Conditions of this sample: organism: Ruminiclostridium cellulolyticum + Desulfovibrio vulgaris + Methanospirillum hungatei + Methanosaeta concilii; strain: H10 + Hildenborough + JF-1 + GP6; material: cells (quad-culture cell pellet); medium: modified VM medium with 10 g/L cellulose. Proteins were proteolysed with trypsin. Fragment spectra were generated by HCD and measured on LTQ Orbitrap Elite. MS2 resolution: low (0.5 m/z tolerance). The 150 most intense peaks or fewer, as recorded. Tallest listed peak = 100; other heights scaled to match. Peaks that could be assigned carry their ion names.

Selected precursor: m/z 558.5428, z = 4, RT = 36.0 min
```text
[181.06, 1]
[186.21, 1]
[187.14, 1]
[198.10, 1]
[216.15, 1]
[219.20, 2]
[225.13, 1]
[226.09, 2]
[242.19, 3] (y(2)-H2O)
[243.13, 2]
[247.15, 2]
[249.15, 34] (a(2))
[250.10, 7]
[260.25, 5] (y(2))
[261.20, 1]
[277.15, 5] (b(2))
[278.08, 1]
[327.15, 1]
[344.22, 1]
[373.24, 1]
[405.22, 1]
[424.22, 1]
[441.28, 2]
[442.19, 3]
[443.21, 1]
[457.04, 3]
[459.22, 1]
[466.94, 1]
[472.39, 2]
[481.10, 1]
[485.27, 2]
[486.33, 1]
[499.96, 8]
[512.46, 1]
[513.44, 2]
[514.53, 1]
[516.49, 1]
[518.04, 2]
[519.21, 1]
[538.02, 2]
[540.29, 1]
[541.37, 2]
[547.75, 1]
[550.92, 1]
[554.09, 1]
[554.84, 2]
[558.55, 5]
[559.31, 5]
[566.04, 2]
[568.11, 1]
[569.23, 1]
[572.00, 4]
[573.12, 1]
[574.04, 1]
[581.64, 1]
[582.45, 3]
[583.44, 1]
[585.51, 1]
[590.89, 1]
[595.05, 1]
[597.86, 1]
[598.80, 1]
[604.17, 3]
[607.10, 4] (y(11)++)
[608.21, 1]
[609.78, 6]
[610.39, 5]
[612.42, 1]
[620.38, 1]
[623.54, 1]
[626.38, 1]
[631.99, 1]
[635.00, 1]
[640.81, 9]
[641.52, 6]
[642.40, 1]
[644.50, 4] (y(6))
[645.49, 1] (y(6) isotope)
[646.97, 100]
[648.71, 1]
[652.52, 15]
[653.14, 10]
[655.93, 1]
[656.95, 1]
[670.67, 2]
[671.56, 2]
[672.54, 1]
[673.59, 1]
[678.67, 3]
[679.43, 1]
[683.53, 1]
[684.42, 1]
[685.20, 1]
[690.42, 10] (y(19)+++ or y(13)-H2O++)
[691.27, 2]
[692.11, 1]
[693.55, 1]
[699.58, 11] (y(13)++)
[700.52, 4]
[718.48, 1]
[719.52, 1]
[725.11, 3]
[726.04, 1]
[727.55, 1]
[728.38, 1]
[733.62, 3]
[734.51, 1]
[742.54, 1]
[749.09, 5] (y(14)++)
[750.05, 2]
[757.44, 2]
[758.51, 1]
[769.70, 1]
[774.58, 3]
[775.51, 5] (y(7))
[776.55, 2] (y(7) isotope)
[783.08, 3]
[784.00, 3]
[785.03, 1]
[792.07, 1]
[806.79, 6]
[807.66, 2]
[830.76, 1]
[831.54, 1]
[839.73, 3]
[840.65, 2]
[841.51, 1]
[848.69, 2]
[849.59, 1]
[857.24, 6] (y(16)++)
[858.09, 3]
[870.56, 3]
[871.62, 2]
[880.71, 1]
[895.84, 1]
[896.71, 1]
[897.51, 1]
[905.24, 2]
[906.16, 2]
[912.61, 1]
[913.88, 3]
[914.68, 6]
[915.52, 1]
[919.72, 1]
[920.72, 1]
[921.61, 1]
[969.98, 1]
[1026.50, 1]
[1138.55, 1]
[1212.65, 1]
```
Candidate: YIQNTDVGKGNEHMATVILK [99%]
Backbone bonds with an ion: 8 of 19 | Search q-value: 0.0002 | Organism: Ruminiclostridium cellulolyticum | Residues whose order the peaks leave open: Y1-I2, Q3-N4, T5-D6, G8-K9, G10-H13, A15-I18, L19-K20